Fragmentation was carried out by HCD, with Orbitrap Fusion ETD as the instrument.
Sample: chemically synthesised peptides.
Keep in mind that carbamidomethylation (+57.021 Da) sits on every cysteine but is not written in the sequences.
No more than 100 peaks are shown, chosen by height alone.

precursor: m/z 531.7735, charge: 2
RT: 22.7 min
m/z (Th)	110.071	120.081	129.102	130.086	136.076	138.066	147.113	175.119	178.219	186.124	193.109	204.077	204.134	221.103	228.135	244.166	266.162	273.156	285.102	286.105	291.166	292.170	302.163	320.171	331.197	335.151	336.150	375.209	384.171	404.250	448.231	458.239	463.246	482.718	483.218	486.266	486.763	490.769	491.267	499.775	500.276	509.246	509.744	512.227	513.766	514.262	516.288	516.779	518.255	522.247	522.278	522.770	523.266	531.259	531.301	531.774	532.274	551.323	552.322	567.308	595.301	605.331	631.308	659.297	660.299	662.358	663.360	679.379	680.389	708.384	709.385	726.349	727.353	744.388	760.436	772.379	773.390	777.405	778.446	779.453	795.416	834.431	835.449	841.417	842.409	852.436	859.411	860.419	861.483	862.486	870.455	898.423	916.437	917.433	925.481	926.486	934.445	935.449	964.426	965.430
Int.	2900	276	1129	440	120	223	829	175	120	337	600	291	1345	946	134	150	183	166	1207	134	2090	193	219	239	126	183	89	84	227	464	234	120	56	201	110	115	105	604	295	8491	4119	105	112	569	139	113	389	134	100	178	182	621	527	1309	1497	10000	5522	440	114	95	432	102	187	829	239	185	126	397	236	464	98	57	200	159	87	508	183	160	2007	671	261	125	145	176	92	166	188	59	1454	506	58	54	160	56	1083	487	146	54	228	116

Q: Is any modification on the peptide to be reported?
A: Yes. Modification list: oxidation on M2.

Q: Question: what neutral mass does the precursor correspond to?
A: The neutral mass is 1061.532 Da, from (m/z − 1.00728) × 2.

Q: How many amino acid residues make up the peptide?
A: 9 residues long.

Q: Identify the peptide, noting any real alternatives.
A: {"HM[Oxidation]VQFLSGK": "99%"}

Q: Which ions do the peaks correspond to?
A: 147.113 y1+, 204.134 y2+, 291.166 y3+, 404.250 y4+, 551.323 y5+, 679.379 y6+, 778.446 y7+, 925.481 y8+, 463.246 y8++, 285.102 b2+, 384.171 b3+, 512.227 b4+, 659.297 b5+, 772.379 b6+, 859.411 b7+, 916.437 b8+, 129.102 y1-H2O+, 130.086 y1-NH3+, 186.124 y2-H2O+, 273.156 y3-H2O+, 760.436 y7-H2O+, 861.483 y8-CH4SO+, 221.103 b2-CH4SO+, 320.171 b3-CH4SO+, 448.231 b4-CH4SO+, 595.301 b5-CH4SO+, 708.384 b6-CH4SO+, 795.416 b7-CH4SO+, 852.436 b8-CH4SO+, 898.423 b8-H2O+, 631.308 a5+, 744.388 a6+, 499.775 precursor-CH4SO++, 522.770 precursor-H2O++, 523.266 precursor-NH3++, 531.774 precursor++, 228.135 int(VQ), 375.209 int(VQF), 110.071 immonium H, 120.081 immonium F, 286.105 b2+ 13C, 292.170 y3+ 13C, 500.276 precursor-CH4SO++ 13C, 532.274 precursor++ 13C, 552.322 y5+ 13C, 660.299 b5+ 13C, 680.389 y6+ 13C, 709.385 b6-CH4SO+ 13C, 773.390 b6+ 13C, 779.453 y7+ 13C, 860.419 b7+ 13C, 862.486 y8-CH4SO+ 13C, 917.433 b8+ 13C, 926.486 y8+ 13C

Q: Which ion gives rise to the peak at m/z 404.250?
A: Assignment for m/z 404.250: y4+, i.e. the last 4 residues (LSGK), charge 1+.

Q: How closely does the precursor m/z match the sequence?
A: Referenced to the computed m/z of 531.7737, the error is -0.3 ppm.

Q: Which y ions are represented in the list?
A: y1, y2, y3, y4, y5, y6, y7 and y8.